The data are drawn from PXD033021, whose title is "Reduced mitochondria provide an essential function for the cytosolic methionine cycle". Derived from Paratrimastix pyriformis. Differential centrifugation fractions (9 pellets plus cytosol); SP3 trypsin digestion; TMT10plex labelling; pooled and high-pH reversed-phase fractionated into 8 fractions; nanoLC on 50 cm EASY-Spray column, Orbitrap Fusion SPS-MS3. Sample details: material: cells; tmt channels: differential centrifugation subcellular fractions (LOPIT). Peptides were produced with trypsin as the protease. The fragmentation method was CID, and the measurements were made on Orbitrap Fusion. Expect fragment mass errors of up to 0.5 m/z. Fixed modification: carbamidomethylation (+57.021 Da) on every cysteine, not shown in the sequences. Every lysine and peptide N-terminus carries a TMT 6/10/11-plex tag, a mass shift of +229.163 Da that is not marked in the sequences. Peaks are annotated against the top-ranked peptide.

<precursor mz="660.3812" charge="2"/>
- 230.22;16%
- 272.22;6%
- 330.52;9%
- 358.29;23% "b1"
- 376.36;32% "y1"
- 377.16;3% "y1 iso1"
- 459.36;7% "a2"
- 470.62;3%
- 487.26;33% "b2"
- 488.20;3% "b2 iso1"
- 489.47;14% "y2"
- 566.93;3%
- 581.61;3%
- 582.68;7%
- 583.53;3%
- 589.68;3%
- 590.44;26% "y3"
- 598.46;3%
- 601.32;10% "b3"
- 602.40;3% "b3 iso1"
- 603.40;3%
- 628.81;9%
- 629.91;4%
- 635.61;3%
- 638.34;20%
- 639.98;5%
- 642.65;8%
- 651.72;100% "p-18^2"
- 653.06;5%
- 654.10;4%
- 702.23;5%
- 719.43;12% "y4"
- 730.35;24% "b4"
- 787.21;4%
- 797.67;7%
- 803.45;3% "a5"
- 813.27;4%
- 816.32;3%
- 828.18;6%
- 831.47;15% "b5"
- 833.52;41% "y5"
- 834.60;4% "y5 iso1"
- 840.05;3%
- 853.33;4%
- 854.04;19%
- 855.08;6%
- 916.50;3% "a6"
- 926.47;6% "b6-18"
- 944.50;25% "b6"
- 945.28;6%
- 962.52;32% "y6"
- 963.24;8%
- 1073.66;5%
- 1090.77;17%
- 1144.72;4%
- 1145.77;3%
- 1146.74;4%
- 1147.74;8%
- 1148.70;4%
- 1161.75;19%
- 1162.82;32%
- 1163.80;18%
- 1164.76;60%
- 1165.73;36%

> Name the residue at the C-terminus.
K, that is, lysine.

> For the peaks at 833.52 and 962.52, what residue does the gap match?
The interval measures 129.00 and matches glutamate (E), residue mass 129.04.

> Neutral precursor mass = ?
A neutral mass of 1318.748 Da follows from (m/z − 1.00728) × 2.

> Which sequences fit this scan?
{"QENETLK": "firm"}

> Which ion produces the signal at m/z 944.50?
The ion observed at m/z 944.50 is b6. It represents the first 6 residues (QENETL), charge 1+.

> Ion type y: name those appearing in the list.
y1, y2, y3, y4, y5 and y6.

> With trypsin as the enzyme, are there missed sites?
Zero.

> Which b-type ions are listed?
b1, b2, b3, b4, b5 and b6.